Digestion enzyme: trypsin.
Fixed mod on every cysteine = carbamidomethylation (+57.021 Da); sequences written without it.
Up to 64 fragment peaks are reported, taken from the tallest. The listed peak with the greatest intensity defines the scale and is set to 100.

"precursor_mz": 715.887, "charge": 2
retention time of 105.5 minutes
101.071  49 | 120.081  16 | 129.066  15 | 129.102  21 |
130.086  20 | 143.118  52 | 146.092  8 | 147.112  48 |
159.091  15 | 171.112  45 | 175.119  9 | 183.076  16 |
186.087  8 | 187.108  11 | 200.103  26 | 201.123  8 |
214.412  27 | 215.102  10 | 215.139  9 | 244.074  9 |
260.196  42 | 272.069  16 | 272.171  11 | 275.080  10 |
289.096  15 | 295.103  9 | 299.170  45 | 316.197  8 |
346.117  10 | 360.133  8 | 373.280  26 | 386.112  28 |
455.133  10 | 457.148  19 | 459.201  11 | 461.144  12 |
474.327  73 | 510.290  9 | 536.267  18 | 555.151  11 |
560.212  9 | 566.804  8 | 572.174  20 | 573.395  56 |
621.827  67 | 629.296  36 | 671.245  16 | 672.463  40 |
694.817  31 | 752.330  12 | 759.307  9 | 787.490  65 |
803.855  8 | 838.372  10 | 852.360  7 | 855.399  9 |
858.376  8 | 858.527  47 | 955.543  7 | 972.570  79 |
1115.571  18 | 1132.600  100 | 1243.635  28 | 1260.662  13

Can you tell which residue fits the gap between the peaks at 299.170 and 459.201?
The gap equals 160.031 and corresponds to cysteine (C) with carbamidomethylation, which has a residue mass of 160.031.

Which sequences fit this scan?
VAQCNADVVTLIK
Certainty: 0.99

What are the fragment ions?
* 101.07 = immonium Q
* 129.10 = y1-H2O
* 130.09 = y1-NH3
* 143.12 = a2
* 147.11 = y1
* 171.11 = b2
* 186.09 = NA internal
* 187.11 = DV-CO internal
* 200.10 = AQ internal
* 201.12 = VT internal
* 215.10 = DV internal
* 215.14 = TL internal
* 260.20 = y2
* 275.08 = CN internal
* 289.10 = QC internal
* 299.17 = b3
* 346.12 = CNA internal
* 360.13 = AQC internal
* 373.28 = y3
* 459.20 = b4
* 461.14 = CNAD internal
* 474.33 = y4
* 566.80 = y10^2
* 573.40 = y5
* 621.83 = y11-H2O^2
* 672.46 = y6
* 759.31 = b7
* 787.49 = y7
* 858.38 = b8
* 858.53 = y8
* 955.54 = y9-NH3
* 972.57 = y9
* 1115.57 = y10-NH3
* 1132.60 = y10
* 1243.64 = y11-NH3
* 1260.66 = y11

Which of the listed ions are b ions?
b2, b3, b4, b7 and b8.

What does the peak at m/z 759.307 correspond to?
m/z 759.307 is due to b7, that is, the first 7 residues (VAQCNAD), charge 1+.